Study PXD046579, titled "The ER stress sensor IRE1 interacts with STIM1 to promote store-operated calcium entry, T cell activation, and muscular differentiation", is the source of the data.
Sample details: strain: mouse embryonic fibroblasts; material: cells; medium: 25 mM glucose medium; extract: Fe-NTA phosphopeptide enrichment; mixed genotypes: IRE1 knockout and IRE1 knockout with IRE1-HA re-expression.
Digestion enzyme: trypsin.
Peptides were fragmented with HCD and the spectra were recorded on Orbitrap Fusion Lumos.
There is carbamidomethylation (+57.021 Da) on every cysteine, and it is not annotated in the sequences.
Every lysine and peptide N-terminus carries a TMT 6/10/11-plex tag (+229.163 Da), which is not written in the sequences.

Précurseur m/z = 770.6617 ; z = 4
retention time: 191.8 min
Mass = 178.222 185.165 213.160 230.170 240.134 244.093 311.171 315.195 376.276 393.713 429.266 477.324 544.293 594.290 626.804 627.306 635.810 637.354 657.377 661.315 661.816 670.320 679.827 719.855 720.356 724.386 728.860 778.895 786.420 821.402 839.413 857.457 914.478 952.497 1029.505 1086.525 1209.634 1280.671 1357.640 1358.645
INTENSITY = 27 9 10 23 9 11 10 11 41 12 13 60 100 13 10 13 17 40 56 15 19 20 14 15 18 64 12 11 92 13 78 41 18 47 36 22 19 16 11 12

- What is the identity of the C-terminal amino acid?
  Lysine [K].

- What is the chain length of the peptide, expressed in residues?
  Residues: 26.

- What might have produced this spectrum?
  AQDIEAGDGTTSVVIIAGSLLDSCTK [almost certain]

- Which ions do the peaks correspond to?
  185.165	internal VI-CO
213.160	internal VI
230.170	whole tag
244.093	internal QD
376.276	y1
429.266	b2
477.324	y2
544.293	b3
637.354	y3
657.377	b4
724.386	y4
786.420	b5
821.402	y5-H2O
839.413	y5
857.457	b6
914.478	b7
952.497	y6
1029.505	b8
1086.525	b9
1209.634	y9
1280.671	y10
1357.640	b12-H2O
1358.645	b12-H2O isotope

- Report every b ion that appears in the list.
  b2, b3, b4, b5, b6, b7, b8 and b9.

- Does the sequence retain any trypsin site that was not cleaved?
  No, none.